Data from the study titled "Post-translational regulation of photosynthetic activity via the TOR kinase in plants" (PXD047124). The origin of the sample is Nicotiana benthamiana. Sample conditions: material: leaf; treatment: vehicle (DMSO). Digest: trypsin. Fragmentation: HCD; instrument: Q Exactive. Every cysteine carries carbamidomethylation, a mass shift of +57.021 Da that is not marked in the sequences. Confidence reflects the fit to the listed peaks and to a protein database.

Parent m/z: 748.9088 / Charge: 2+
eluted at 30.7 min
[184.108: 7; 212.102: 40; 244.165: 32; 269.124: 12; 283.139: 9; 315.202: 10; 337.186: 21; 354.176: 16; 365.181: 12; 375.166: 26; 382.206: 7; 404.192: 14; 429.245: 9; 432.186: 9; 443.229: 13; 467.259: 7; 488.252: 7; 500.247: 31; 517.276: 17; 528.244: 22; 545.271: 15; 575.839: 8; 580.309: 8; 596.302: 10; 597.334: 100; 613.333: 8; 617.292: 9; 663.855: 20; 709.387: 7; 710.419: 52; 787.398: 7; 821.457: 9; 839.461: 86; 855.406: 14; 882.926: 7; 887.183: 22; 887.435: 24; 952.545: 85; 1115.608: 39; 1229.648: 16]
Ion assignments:
internal PN-CO 184.108
internal PN 212.102
y2 244.165
internal GPN 269.124
internal PAN 283.139
y3 315.202
internal PANA 354.176
b4-NH3 365.181
internal PNY 375.166
b4 382.206
y4 429.245
internal GPNY 432.186
internal PNYL 488.252
a5 517.276
b5-NH3 528.244
b5 545.271
y6-NH3 580.309
y6 597.334
internal PNYLQ(deam) 617.292
y12^2+ 663.855
y7 710.419
b7 787.398
y8 839.461
y9 952.545
y10 1115.608
y11 1229.648
Assignment: LGPNYLQ(deam)LPANAPK (prob. 99%)
Calculated mass: 1495.8035 Da
Share of listed intensity explained: 78%
Measured neutral mass: 1495.803 Da
Order not fixed by the main ion series: L1-G2, P9-A10, P13-K14